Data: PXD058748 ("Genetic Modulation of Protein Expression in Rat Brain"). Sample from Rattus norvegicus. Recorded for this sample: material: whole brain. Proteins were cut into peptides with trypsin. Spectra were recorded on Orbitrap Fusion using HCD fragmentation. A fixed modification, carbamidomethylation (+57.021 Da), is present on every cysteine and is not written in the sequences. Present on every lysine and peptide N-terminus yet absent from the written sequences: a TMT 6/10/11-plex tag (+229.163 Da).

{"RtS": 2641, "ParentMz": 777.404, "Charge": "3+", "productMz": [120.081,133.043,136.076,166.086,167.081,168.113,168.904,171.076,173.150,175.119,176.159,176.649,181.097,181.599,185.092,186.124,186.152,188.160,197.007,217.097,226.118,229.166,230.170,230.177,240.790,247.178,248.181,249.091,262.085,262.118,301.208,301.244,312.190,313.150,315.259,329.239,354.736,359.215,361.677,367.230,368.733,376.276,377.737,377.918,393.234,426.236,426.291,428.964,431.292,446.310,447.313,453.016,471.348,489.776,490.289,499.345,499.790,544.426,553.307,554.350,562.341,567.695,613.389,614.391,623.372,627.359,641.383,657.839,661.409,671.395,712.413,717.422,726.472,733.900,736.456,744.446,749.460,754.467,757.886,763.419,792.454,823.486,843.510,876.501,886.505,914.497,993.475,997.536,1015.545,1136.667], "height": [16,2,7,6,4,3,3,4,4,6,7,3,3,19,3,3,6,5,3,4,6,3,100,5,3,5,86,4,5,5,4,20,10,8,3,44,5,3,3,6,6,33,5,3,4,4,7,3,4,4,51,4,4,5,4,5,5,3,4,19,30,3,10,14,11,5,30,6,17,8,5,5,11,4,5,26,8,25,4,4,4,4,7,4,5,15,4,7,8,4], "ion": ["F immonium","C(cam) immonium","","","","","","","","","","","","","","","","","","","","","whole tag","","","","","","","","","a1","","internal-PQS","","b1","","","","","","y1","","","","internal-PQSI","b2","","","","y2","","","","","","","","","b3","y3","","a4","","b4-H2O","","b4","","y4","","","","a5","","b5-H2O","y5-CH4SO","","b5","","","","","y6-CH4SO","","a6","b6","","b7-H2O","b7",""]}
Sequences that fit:
* VPQSICTM(+15.99)FNVM(+15.99)VDAK | 99%
Modified residues: oxidation on M8 and oxidation on M12
Elemental formula: C95[13C]8H170N22[15N]2O30S3
Matched intensity: 56%
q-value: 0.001
Species: Rattus norvegicus
Neutral mass: 2329.190 Da
Order taken from the database: M8-M12